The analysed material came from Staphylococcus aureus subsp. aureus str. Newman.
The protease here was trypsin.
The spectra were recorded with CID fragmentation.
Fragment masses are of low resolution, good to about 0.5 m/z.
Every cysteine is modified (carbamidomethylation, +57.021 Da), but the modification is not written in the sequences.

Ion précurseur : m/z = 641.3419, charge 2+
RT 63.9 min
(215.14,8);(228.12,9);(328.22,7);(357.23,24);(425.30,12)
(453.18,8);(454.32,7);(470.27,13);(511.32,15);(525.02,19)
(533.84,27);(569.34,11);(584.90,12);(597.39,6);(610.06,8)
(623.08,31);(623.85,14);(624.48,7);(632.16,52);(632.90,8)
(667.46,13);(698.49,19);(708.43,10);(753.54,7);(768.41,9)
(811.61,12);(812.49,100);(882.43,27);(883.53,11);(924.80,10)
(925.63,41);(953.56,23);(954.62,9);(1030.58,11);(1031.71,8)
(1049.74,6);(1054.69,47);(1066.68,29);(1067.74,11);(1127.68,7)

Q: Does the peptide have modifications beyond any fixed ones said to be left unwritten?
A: Yes. Modification entry: a heavy SILAC label on K11.

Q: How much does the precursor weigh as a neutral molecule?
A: M = (m/z − 1.00728) × 2 = 1280.669 Da.

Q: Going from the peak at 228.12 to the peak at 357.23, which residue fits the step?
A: That is a gap of 129.11, so it matches glutamate (E) (residue mass 129.04).

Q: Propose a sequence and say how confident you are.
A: LNEINEDSVIK[+8.0142]
Confidence: 99%

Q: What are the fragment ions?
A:
y7: 812.49
precursor-H2O^2: 632.16
y9: 1054.69
y8: 925.63
b3: 357.23
y6: 698.49
b4: 470.27
y10^2: 584.90
y5: 569.34
b2: 228.12
b4-NH3: 453.18
b10: 1127.68

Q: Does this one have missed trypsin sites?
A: Count: 0.

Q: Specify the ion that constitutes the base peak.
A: The peak at m/z 812.49 is assigned to y7, which represents the last 7 residues (NEDSVIK), charge 1+.

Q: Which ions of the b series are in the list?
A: b2, b3, b4 and b10.